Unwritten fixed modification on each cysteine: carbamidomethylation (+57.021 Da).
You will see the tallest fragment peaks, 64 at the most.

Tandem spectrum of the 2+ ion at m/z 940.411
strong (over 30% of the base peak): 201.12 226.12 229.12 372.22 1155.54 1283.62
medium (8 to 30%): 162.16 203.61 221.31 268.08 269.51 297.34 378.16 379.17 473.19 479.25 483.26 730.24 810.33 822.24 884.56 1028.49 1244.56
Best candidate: DIEDYDTADNDLQPQK [90%]
Modified residues: none | Formula: C78H118N20O34 | Theoretical neutral mass: 1878.8119 Da | Share of listed intensity explained: 56% | Organism: Homo sapiens | Residues the ladder does not order: D1-I2, E3-D4, D6-T7, A8-Q13, P14-K16
Fragment annotation: {"201.12": "a2", "226.12": "QP internal", "229.12": "b2", "372.22": "y3", "473.19": "b4", "483.26": "y4-NH3", "1028.49": "y9", "1244.56": "y11"}

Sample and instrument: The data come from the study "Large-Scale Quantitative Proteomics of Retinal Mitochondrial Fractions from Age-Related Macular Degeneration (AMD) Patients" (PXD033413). The material is from Homo sapiens. The digesting enzyme was trypsin. MS used: Orbitrap Fusion Lumos.